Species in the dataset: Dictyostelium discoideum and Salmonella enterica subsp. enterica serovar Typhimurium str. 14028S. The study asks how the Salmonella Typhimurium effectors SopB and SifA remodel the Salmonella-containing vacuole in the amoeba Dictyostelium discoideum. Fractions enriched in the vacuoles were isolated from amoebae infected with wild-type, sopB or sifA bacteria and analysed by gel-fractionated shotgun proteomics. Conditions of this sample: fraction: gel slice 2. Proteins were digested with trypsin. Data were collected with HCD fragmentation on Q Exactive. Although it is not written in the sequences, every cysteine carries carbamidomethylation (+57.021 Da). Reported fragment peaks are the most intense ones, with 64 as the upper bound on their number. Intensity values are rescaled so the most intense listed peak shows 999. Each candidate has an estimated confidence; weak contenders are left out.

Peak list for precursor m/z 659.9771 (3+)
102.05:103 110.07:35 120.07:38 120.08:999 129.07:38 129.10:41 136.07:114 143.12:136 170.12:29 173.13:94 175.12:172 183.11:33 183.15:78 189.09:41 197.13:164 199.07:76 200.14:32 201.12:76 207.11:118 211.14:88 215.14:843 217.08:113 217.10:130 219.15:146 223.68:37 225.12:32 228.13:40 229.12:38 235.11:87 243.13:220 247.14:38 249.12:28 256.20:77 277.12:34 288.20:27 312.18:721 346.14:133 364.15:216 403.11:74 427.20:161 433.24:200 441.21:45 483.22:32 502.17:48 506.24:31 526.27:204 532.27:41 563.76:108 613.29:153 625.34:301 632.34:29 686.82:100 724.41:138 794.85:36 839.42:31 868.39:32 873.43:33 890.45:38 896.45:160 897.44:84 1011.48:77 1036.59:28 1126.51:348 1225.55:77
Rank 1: EIFSEFVDDGDVVVDHR, probability 99%
Modified residues: none
Calculated monoisotopic mass: 1976.9116 Da
Error: -1.1 ppm
Intensity explained: 77%
Backbone bonds with an ion: 13 of 16
Protein match: Uncharacterized protein DDB_G0279527 (DDB_G0279527, Q54WN8)
Taxon: Dictyostelium discoideum
Assignments: a1 102.05; H immonium 110.07; F immonium 120.08; y1 175.12; internal SE-CO 189.09; internal SE-H2O 199.07; internal FS-CO 207.11; a2 215.14; internal SE 217.08; internal FS-H2O 217.10; internal FV-CO 219.15; b2-H2O 225.12; internal FS 235.11; b2 243.13; internal FV 247.14; internal EF-CO 249.12; internal EF 277.12; y2 312.18; internal FSE-H2O 346.14; internal FSE 364.15; internal DDGD 403.11; y3 427.20; y9²⁺ 506.24; y4 526.27; y10²⁺ 563.76; y11²⁺ 613.29; y5 625.34; y12²⁺ 686.82; y6 724.41; y14²⁺ 794.85; y15²⁺ 868.39; y8 896.45; y9 1011.48; y10 1126.51